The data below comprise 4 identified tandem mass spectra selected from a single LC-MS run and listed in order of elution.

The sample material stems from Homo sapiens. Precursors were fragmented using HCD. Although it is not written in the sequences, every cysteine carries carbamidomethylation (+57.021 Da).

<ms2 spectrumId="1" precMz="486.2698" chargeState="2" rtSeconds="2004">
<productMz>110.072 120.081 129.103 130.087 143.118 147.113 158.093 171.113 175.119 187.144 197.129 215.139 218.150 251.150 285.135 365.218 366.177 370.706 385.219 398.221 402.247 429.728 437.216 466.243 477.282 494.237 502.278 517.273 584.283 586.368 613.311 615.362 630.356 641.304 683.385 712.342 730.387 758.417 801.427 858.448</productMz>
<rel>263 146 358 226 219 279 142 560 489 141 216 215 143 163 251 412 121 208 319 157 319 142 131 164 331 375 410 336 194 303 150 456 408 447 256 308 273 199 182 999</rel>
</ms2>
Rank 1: IGADLHFAK
Posterior probability: 99%
Protein match: Phospholipid transfer protein (PLTP, P55058); Neutral mass: 970.525 Da; Stretches of unproven order: none
Marked peaks: immonium H = 110.072; immonium F = 120.081; y1-H2O = 129.103; y1-NH3 = 130.087; a2 = 143.118; y1 = 147.113; b2 = 171.113; y2 = 218.150; int. LH = 251.150; int. HF = 285.135; y3 = 365.218; int. DLH = 366.177; int. LHF = 398.221; y8^2 = 429.728; int. ADLH = 437.216; y4 = 502.278; y5 = 615.362; y6 = 730.387; y7 = 801.427; y8 = 858.448

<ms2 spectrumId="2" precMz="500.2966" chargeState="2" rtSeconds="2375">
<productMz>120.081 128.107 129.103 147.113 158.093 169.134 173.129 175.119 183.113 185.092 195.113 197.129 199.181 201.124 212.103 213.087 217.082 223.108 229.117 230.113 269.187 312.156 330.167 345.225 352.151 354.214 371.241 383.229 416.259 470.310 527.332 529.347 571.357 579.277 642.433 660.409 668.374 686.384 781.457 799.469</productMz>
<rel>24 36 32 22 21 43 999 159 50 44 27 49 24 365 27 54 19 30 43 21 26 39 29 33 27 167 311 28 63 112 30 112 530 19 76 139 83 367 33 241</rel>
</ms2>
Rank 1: SLLDTVPVR
Posterior probability: 99%
Protein match: Phospholipid transfer protein (PLTP, P55058); Neutral mass: 998.579 Da; Stretches of unproven order: S1-L2, P7-V8
Marked peaks: y1-NH3 = 158.093; int. VP-CO = 169.134; a2 = 173.129; y1 = 175.119; b2-H2O = 183.113; int. VP = 197.129; b2 = 201.124; int. DT = 217.082; int. LD = 229.117; int. LDT-H2O = 312.156; int. LDT = 330.167; y3-NH3 = 354.214; y3 = 371.241; y4 = 470.310; y5 = 571.357; y6-H2O = 668.374; y6 = 686.384; y7-H2O = 781.457; y7 = 799.469

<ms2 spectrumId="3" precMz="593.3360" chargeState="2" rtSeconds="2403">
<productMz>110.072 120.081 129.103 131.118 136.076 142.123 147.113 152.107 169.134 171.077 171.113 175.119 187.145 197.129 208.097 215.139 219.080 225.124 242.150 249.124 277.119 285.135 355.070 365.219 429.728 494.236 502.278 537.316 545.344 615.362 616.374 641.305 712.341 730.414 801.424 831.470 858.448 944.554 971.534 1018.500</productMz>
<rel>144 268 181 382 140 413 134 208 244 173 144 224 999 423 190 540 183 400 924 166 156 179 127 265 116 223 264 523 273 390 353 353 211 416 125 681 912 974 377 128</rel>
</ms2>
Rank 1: LTIGADLHFAK
Posterior probability: 99%
Protein match: Phospholipid transfer protein (PLTP, P55058); Neutral mass: 1184.657 Da; Stretches of unproven order: L1-T2, A5-D6, F9-A10
Marked peaks: immonium H = 110.072; immonium F = 120.081; y1-H2O = 129.103; y1 = 147.113; a2 = 187.145; b2-H2O = 197.129; b2 = 215.139; int. IGA = 242.150; y3 = 365.219; y8^2 = 429.728; y4 = 502.278; y5 = 615.362; y7 = 801.424; y8 = 858.448; y9 = 971.534

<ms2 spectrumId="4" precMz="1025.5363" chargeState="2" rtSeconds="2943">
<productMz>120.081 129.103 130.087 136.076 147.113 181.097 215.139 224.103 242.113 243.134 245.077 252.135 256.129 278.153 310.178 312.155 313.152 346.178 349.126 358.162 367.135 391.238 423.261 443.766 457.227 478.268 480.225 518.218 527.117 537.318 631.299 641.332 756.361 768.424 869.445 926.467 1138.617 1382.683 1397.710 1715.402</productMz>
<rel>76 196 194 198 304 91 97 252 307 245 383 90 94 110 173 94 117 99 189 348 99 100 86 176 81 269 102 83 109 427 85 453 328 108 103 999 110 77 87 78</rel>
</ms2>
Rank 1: (+42.01)-PVRSSVDELVGIDYSLMK
Posterior probability: 99%
Protein match: Phospholipid transfer protein (PLTP, P55058); Neutral mass: 2049.058 Da; Stretches of unproven order: P1-V6, D7-E8, L9-V10
Marked peaks: y1-H2O = 129.103; y1-NH3 = 130.087; immonium Y = 136.076; y1 = 147.113; int. EL-CO = 215.139; int. EL = 243.134; int. DE = 245.077; y2 = 278.153; int. DEL = 358.162; y3 = 391.238; int. VDEL = 457.227; y4 = 478.268; y5 = 641.332; y6 = 756.361; y7 = 869.445; y8 = 926.467; y10 = 1138.617; y12 = 1382.683